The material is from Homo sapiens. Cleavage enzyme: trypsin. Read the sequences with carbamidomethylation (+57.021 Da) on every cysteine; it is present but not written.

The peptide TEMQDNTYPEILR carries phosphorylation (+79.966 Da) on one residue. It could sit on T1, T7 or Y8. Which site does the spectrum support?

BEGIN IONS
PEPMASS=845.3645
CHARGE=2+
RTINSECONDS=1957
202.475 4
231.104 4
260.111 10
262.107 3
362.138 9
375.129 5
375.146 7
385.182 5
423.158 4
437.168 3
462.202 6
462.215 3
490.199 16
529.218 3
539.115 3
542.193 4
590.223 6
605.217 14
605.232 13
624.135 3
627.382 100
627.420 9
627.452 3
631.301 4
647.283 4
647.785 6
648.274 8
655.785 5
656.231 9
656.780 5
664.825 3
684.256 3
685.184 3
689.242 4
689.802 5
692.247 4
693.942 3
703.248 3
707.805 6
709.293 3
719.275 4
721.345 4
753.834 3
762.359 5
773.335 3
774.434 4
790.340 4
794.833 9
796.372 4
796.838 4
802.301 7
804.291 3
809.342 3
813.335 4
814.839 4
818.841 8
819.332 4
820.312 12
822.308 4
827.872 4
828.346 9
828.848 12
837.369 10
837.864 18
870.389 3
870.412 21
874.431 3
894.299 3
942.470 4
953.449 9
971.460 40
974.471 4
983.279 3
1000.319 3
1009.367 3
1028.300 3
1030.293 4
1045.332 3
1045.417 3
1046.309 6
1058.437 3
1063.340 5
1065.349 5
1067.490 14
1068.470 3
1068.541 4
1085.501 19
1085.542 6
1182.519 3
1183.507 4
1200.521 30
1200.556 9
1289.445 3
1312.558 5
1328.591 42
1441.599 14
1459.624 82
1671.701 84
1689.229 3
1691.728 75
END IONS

The peptide is TEMQDNTY(ph)PEILR, with the modification on Y8. A fit to b7+ at 820.312 and y6+ at 870.412 is obtained with Y8 and not with T7. y7+ at 971.460, y10+ at 1328.591 and y11+ at 1459.624 can be explained by Y8 but not by T1.

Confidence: 99%
Interpreted peaks:
362.138	b3+
462.202	a4+
490.199	b4+
605.217	b5+
627.382	y5+
655.785	y10-H2O++
719.275	b6+
794.833	y12++
796.372	p-H3PO4++
802.301	b7-H2O+
820.312	b7+
870.412	y6+
953.449	y7-H2O+
971.460	y7+
1045.332	b8-H2O+
1046.309	b8-NH3+
1063.340	b8+
1067.490	y8-H2O+
1068.470	y8-NH3+
1085.501	y8+
1182.519	y9-H2O+
1183.507	y9-NH3+
1200.521	y9+
1289.445	b10+
1328.591	y10+
1441.599	y11-H2O+
1459.624	y11+